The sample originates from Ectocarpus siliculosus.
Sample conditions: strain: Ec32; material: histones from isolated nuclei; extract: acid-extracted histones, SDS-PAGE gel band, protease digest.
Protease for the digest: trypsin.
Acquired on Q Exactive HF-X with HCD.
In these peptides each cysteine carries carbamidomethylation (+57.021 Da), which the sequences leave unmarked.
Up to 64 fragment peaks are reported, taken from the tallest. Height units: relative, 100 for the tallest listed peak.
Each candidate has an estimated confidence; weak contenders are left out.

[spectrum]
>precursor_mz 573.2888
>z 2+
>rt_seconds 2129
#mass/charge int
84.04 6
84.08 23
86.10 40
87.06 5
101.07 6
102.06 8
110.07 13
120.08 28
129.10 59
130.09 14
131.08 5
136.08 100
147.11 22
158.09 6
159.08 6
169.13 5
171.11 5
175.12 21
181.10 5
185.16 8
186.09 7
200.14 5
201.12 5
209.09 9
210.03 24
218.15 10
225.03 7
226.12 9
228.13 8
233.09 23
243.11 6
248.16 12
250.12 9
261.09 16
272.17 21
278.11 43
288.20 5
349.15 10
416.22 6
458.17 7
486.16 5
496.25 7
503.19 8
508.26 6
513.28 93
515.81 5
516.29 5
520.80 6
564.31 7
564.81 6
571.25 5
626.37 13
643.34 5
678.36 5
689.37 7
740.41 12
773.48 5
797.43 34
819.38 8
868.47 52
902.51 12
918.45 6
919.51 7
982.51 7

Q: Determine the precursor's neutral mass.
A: The expression (m/z − 1.00728) × 2 evaluates to 1144.563 Da.

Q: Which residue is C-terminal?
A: R (arginine).

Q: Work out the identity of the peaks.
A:
175.12  y1 +R
272.17  y2 +P
416.22  y4 +SG
513.28  y5 +P
626.37  y6 +I
740.41  y7 +N
797.43  y8 +G
868.47  y9 +A
982.51  y10 +N
278.11  b2 +YN
349.15  b3 +A
158.09  y1-NH3
496.25  y5-NH3
261.09  b2-NH3
503.19  b5-NH3
250.12  a2
186.09  NA internal
200.14  NI-CO internal
228.13  NI internal
243.11  NAG internal
86.10  imm. L/I
87.06  imm. N
136.08  imm. Y

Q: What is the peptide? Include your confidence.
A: YNAGNIPSGPR
Conf.: confident
Also possible: nothing close

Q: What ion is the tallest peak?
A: m/z 136.08 is due to imm. Y, that is, the immonium ion of tyrosine.